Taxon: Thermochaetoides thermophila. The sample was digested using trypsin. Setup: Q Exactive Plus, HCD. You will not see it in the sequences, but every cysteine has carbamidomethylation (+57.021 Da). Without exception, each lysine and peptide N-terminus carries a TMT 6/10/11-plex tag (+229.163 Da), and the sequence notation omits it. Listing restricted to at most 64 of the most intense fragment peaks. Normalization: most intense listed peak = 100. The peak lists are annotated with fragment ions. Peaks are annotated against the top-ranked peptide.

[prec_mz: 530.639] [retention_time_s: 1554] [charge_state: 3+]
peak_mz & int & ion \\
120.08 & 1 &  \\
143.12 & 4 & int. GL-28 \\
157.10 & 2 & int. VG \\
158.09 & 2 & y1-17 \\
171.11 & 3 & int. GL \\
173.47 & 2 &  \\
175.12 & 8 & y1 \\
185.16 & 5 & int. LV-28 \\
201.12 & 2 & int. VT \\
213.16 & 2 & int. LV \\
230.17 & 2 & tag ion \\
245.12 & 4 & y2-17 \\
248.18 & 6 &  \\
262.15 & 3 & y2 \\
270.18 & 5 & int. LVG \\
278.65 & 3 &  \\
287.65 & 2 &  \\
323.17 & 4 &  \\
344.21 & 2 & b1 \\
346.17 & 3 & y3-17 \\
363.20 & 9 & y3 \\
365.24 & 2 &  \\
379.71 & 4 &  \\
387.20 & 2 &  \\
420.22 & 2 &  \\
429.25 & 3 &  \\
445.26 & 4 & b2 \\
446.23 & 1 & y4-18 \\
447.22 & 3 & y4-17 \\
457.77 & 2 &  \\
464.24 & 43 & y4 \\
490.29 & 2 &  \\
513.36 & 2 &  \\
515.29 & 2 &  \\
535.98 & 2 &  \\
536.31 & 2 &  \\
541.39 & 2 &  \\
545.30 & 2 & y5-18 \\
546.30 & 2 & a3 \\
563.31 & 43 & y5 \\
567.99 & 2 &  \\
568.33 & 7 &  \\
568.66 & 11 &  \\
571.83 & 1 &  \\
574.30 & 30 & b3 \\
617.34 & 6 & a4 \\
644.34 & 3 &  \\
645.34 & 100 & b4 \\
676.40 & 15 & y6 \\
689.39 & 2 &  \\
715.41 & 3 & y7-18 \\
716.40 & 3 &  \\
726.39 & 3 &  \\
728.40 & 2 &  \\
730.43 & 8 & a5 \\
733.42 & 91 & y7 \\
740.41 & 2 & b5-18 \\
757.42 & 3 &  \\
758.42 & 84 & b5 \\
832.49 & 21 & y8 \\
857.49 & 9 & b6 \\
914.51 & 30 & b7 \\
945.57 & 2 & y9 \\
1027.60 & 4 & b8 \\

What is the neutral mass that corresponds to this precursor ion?
1588.895 Da. Working: subtract the proton mass 1.00728 from the m/z, then multiply by 3.

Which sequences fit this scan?
NTEALVGLVTTSR
Reliability: 0.99

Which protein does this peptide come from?
PCI domain-containing protein (CTHT_0005900, G0RY95, Chaetomium thermophilum), residues 62 to 74.

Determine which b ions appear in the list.
b1, b2, b3, b4, b5, b6, b7 and b8.

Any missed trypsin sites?
Zero missed sites.

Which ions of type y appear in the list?
y1, y2, y3, y4, y5, y6, y7, y8 and y9.